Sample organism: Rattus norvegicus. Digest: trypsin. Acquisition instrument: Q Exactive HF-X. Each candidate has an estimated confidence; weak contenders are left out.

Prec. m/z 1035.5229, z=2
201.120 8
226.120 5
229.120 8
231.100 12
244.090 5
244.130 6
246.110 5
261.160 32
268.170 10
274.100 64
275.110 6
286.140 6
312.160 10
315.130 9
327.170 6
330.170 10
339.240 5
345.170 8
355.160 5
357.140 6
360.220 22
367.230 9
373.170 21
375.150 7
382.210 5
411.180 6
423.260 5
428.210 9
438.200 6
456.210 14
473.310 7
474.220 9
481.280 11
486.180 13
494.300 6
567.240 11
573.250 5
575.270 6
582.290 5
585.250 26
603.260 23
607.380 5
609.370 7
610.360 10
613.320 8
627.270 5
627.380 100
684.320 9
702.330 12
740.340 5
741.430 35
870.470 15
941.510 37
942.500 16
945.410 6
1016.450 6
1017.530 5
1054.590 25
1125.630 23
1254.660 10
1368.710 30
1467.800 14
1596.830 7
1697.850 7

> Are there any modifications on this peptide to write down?
No.

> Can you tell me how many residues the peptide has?
Number of residues: 20.

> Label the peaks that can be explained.
261.16	y2
360.22	y3
473.31	y4
627.38	y6
741.43	y7
870.47	y8
941.51	y9
1054.59	y10
1125.63	y11
1254.66	y12
1368.71	y13
1467.80	y14
1596.83	y15
1697.85	y16
274.10	b3
373.17	b4
474.22	b5
603.26	b6
702.33	b7
945.41	b9
1016.45	b10
244.13	y2-17
610.36	y6-17
355.16	b4-18
456.21	b5-18
585.25	b6-18
684.32	b7-18
246.11	a3
575.27	a6
229.12	EV internal
286.14	GEV internal
315.13	NEA internal
382.21	NPGL internal
481.28	PGLVN internal

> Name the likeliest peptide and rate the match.
1) SGEVTEVNEALAENPGLVNK (confidence 0.99)

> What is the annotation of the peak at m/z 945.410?
Ion b9 is the peak at m/z 945.410: the first 9 residues (SGEVTEVNE), charge 1+.